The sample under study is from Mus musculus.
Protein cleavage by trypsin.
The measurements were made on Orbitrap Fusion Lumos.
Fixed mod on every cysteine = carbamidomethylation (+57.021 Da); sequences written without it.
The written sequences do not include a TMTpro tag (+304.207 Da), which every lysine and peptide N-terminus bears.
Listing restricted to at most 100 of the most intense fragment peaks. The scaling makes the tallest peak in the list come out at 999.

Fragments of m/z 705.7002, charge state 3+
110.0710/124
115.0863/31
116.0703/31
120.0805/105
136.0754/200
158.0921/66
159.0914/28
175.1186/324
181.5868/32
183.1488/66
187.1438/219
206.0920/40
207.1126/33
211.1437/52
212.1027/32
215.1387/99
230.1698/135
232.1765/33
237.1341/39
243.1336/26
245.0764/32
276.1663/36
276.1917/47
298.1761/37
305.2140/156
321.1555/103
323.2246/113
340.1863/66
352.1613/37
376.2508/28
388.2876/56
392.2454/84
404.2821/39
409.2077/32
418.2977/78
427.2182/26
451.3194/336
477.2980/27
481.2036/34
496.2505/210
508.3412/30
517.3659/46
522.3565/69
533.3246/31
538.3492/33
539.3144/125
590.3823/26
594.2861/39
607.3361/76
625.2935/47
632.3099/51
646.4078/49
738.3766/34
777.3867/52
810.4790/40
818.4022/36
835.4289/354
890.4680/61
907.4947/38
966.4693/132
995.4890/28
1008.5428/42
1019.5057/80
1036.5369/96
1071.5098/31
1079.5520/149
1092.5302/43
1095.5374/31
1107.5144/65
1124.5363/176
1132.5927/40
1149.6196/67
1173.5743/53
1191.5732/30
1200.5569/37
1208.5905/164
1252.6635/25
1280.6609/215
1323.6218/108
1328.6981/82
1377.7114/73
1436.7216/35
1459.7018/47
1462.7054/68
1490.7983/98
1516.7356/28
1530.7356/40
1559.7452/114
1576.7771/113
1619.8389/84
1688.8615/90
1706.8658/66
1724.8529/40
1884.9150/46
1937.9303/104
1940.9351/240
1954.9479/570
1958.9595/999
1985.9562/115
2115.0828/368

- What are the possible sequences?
  SFPRDELMPLESAYR
Confidence: 99%
Alternatives: n/a

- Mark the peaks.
  175.1186 -> y1, 496.2505 -> y4, 625.2935 -> y5, 738.3766 -> y6, 835.4289 -> y7, 966.4693 -> y8, 1079.5520 -> y9, 1208.5905 -> y10, 1323.6218 -> y11, 1576.7771 -> y13, 392.2454 -> b1, 539.3144 -> b2, 907.4947 -> b5, 1036.5369 -> b6, 1149.6196 -> b7, 1280.6609 -> b8, 1377.7114 -> b9, 1490.7983 -> b10, 1619.8389 -> b11, 1706.8658 -> b12, 158.0921 -> y1-NH3, 321.1555 -> y2-NH3, 818.4022 -> y7-NH3, 1191.5732 -> y10-NH3, 1462.7054 -> y12-NH3, 1559.7452 -> y13-NH3, 890.4680 -> b5-NH3, 1019.5057 -> b6-NH3, 1132.5927 -> b7-NH3, 1688.8615 -> b12-H2O, 1008.5428 -> a6, 1252.6635 -> a8, 2115.0828 -> parent, 340.1863 -> internal PLE, 427.2182 -> internal PLES, 120.0805 -> Imm-F, 136.0754 -> Imm-Y, 305.2140 -> intact tag